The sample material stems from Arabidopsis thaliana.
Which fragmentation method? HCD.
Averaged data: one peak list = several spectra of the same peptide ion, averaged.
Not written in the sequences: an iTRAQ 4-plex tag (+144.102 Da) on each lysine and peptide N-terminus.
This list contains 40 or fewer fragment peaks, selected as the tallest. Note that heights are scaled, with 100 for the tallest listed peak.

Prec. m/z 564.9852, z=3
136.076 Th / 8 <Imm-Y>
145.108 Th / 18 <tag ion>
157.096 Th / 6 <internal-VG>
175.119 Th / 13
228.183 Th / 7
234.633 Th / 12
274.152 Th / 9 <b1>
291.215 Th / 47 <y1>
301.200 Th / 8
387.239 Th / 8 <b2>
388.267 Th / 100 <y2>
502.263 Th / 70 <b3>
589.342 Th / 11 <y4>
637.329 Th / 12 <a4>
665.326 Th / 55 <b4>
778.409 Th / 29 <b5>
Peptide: ELDYLVGAVSNPK
Match confidence: 0.99
Alternative assignments: none close
Mods: only the fixed ones
Monoisotopic mass: 1691.9338 Da
Intensity explained: 91%
Bond coverage: 8 of 12
Order not shown by the fragments: V6-V9, S10-N11